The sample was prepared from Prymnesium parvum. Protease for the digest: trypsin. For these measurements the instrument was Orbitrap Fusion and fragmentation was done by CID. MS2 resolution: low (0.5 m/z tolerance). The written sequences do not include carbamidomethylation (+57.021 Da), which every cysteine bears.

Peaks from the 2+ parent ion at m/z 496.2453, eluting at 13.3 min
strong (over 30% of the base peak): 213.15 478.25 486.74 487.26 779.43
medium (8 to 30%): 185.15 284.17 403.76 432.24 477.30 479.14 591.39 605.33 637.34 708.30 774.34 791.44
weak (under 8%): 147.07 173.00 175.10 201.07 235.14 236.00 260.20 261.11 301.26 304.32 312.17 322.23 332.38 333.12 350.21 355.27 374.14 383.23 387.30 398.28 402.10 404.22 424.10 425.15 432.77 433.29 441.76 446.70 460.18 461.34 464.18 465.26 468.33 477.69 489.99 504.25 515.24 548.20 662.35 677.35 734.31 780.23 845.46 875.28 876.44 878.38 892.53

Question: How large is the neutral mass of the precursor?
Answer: The calculation (m/z − 1.00728) × 2 returns 990.476 Da.

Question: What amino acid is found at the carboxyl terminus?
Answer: Lysine, i.e. K.

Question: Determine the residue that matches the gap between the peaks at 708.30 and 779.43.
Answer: A difference of 71.13 is observed; it matches alanine (A), residue mass 71.04.

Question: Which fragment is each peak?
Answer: 779.43 is y8+; 487.26 is p-H2O++; 213.15 is b2+; 185.15 is a2+; 708.30 is y7+; 637.34 is y6+; 284.17 is b3+; 774.34 is b8+; 477.30 is y5+; 355.27 is b4+; 333.12 is y3+; 515.24 is b5+; 147.07 is y1+; 892.53 is y9+; 845.46 is b9+; 780.23 is y8+ M+1

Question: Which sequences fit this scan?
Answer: VIAACGSDAK
Match confidence: secure

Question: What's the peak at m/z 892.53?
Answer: The ion observed at m/z 892.53 is y9+. It represents the last 9 residues (IAACGSDAK), charge 1+.

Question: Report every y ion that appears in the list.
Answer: y1, y3, y5, y6, y7, y8 and y9.